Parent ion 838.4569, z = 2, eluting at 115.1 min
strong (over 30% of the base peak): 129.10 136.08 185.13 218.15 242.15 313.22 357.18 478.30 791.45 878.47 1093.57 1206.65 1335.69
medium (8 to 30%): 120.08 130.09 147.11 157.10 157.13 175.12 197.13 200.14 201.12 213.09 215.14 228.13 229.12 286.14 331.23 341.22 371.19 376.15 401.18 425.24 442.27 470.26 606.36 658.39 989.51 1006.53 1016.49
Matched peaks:
m/z 147.11: y1 +K
m/z 218.15: y2 +A
m/z 331.23: y3 +L
m/z 478.30: y4 +F
m/z 606.36: y5 +Q
m/z 791.45: y7 +GQ
m/z 878.47: y8 +S
m/z 1006.53: y9 +Q
m/z 1093.57: y10 +S
m/z 1206.65: y11 +L
m/z 1335.69: y12 +E
m/z 185.13: b2 +LA
m/z 242.15: b3 +G
m/z 341.22: b4 +V
m/z 470.26: b5 +E
m/z 129.10: y1-H2O
m/z 130.09: y1-NH3
m/z 200.14: y2-H2O
m/z 201.12: y2-NH3
m/z 313.22: y3-H2O
m/z 989.51: y9-NH3
m/z 157.13: a2
m/z 442.27: a5
m/z 157.10: internal GV
m/z 228.13: internal AGV
m/z 229.12: internal VE
m/z 286.14: internal GVE
m/z 357.18: internal AGVE
m/z 401.18: internal QSGQ
m/z 120.08: Imm-F
Candidate sequences: {"LAGVELSQSGQQFLAK": 0.99}
Modifications: none
Formula: C74H122N20O24
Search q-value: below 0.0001
Precursor neutral mass: 1674.899 Da
Residues the ladder does not order: L1-A2, G10-Q11

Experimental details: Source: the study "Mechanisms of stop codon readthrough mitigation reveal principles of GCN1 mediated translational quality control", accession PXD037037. Organisms in this study: Caenorhabditis elegans and Homo sapiens. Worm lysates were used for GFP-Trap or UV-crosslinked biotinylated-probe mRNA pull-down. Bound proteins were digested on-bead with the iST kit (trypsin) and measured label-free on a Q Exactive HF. Digestion enzyme: trypsin. Note that the data were acquired on Q Exactive HF with HCD fragmentation.